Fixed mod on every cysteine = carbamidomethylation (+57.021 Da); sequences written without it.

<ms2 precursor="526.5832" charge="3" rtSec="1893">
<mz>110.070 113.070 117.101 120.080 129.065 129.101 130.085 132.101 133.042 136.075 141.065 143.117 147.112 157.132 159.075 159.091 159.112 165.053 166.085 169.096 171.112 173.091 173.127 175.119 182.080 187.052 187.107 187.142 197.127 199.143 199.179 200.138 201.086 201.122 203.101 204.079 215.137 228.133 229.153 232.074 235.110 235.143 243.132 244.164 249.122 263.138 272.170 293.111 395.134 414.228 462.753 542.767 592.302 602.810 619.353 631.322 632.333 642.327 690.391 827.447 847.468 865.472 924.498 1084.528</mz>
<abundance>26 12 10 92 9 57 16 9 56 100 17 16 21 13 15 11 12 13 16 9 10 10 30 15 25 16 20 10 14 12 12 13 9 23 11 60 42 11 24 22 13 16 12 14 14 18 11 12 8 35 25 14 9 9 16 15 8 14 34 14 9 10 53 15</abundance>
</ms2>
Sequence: CAYVCPHASIRPF [99%]
PTMs: only the fixed ones | Chemical formula: C70H104N20O18S2 | Calculated mass: 1576.7279 Da | Matched intensity: 53% | Cleavages seen: 9 of 12 | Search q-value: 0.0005 | Observed mass: 1576.728 Da
Peak identities:
imm(H): 110.070
imm(F): 120.080
a1: 133.042
imm(Y): 136.075
internal AS-18: 141.065
internal AS: 159.075
y1: 166.085
internal SI-28: 173.127
internal SI: 201.122
a2: 204.079
b2: 232.074
y2: 263.138
b3: 395.134
y7(2+): 414.228
y8(2+): 462.753
y9(2+): 542.767
y10(2+): 592.302
y5: 619.353
y6: 690.391
y7: 827.447
y8: 924.498
y9: 1084.528

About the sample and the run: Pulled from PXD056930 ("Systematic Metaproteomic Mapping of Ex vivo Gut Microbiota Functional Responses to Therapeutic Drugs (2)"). Recorded for this sample: organism: human gut metagenome; material: feces (ex vivo cultured gut microbiota). Proteins were digested with trypsin. Instrument: Orbitrap Exploris 480 (fragmentation by HCD).